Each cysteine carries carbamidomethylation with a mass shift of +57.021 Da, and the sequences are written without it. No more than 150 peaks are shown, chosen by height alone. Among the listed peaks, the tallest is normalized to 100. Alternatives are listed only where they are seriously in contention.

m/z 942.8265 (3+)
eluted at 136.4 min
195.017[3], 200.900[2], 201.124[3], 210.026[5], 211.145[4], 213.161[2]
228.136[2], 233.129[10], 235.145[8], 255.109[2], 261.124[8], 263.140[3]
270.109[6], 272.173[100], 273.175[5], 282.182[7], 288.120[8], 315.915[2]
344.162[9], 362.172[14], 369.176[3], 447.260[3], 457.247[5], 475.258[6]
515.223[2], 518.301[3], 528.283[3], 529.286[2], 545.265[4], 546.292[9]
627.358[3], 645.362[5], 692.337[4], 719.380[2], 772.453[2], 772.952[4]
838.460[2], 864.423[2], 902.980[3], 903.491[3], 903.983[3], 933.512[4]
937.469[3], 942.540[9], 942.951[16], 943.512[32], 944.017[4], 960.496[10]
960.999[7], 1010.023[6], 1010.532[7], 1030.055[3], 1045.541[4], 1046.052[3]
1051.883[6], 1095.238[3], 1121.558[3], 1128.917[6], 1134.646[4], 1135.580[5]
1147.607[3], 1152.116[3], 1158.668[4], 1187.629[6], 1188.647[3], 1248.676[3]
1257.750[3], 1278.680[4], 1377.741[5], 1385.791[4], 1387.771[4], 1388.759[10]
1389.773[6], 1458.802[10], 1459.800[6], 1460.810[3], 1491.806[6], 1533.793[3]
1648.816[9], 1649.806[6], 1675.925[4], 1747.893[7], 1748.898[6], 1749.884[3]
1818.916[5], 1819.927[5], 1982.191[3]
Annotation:
- int. LS, 201.12
- int. PI, 211.15
- int. PY-28, 233.13
- a2, 235.15
- int. PY, 261.12
- b2, 263.14
- int. GDP, 270.11
- y2, 272.17
- y2 13C, 273.18
- int. PYT-18, 344.16
- int. PYT, 362.17
- int. PYTI, 475.26
- y5, 545.27
- int. PYTIA, 546.29
- int. PYTIAV, 645.36
- y6, 692.34
- b6-18, 719.38
- y17^2, 902.98
- y8, 933.51
- y18^2, 960.50
- y18^2 13C, 961.00
- y19^2, 1010.02
- y19^2 13C, 1010.53
- y20^2, 1045.54
- y10, 1135.58
- y11, 1248.68
- y13, 1458.80
- y13 13C, 1459.80
- y13 13C2, 1460.81
- y16, 1747.89
- y16 13C, 1748.90
Sequences that fit:
1. YVPYTIAVN(+0.98)GTSTPILSDLKFTGDPR 98%
Mods: deamidation on N9
Elemental formula: C129H200N30O41
Error: +3.2 ppm
Measured neutral mass: 2825.458 Da

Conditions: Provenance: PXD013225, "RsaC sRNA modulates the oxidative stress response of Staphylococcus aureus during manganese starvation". organism=Staphylococcus aureus. Experimental condition: material: cytoplasmic proteins; method: label-free nanoLC-MS/MS. Proteins were proteolysed with trypsin.